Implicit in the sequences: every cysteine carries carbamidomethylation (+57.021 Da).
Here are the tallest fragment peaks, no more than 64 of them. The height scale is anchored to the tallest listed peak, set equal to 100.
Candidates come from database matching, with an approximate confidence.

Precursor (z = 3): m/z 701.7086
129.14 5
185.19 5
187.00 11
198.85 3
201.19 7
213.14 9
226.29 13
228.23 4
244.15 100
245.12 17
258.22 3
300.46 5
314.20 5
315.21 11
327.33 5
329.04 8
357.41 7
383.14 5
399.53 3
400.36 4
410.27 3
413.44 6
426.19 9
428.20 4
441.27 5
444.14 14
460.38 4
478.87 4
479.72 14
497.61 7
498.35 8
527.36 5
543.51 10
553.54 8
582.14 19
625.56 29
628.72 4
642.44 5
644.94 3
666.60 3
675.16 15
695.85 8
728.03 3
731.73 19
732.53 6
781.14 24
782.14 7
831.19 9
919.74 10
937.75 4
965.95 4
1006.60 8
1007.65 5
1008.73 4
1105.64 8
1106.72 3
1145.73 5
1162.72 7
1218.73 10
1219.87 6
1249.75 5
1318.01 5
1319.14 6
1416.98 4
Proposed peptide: DAGAEVVLVSPEGGRPPLDPK (confidence 99%)
Modified residues: none
Monoisotopic mass: 2102.1008 Da
Bond coverage: 8 of 20
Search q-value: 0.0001
Ion assignments: y1-H2O (129.14), b2 (187.00), y2-H2O or b3-H2O (226.29), y2 or b3 (244.15), b4 (315.21), b5-H2O (426.19), b5 (444.14), y11^2+ (582.14), y12^2+ (625.56), b7 (642.44), y13^2+ (675.16), precursor-H2O^3+ (695.85), y14^2+ (731.73), y15^2+ (781.14), y11 (1162.72), y12 (1249.75)

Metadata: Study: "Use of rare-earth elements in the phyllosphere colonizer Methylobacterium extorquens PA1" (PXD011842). The sample analysed here came from Methylorubrum extorquens PA1. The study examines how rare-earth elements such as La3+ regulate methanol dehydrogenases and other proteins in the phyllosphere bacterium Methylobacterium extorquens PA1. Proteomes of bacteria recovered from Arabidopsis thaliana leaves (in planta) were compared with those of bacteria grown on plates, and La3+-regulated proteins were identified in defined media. The sample: strain: PA1; material: bacterial cells. Proteolysis: trypsin. Spectra were recorded on Orbitrap Fusion using HCD fragmentation. Fragments were measured at unit resolution, so match them within 0.5 m/z.